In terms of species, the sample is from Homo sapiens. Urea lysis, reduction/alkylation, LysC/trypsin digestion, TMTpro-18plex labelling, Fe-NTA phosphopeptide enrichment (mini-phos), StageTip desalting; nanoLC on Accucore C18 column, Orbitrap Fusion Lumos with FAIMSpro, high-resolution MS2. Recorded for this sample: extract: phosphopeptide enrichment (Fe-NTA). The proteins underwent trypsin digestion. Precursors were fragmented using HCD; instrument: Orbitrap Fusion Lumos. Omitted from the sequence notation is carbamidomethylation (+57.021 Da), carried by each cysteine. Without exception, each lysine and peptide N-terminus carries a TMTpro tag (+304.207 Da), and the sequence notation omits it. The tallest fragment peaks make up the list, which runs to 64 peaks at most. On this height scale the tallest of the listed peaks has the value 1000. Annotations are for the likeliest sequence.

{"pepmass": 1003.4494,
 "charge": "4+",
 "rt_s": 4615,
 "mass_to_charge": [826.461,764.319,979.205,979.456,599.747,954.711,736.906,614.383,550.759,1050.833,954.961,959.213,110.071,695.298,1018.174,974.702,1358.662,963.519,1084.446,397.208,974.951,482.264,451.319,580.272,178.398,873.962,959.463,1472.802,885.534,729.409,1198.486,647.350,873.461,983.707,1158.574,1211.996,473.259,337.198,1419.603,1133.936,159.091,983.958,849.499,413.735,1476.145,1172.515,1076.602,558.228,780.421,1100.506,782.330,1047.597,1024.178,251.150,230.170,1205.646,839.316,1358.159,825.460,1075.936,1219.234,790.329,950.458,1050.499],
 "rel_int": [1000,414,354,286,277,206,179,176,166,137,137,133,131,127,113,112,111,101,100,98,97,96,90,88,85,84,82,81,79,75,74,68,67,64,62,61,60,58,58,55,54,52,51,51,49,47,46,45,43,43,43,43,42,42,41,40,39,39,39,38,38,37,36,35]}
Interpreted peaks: 451.319 (y1 +K), 614.383 (y2 +Y), 729.409 (y3 +D), 826.461 (y4 +P), 413.735 (y4²⁺), 963.519 (y5 +H), 482.264 (y5²⁺), 1076.602 (y6 +L), 1205.646 (y7 +E), 1472.802 (y10 +PGL), 736.906 (y10²⁺), 780.421 (y11²⁺ +S), 873.461 (y12²⁺ +W), 1158.574 (y18²⁺), 1358.159 (y22²⁺), 1050.499 (y25³⁺ +PRT[+79.9663]), 580.272 (b2 +CD), 695.298 (b3 +D), 558.228 (b6²⁺ +S[+79.9663]PR), 473.259 (y5-H2O²⁺), 764.319 (b4-H3PO4), 1198.486 (b7-H3PO4), 599.747 (b7-H3PO4²⁺), 839.316 (b11-H2O²⁺), 1084.446 (b17-H3PO4²⁺), 251.150 (int LH), 397.208 (int PGLE), 647.350 (int PGLELH), 110.071 (imm. H), 159.091 (imm. W), 873.962 (y12²⁺ 13C), 1358.662 (y22²⁺ 13C)
Candidate sequences:
1. CDDS[+79.9663]PRT[+79.9663]PSNTPSAEADWSPGLELHPDYK, fairly confident
Chemical formula: C154[13C]14H256N40[15N]4O63P2S
Monoisotopic mass: 4009.7728 Da
Explained intensity: 58%
Cleavages seen: 16 of 28
Protein: Deoxynucleoside triphosphate triphosphohydrolase SAMHD1 (SAMHD1, Q9Y3Z3)
Precursor neutral mass: 4009.768 Da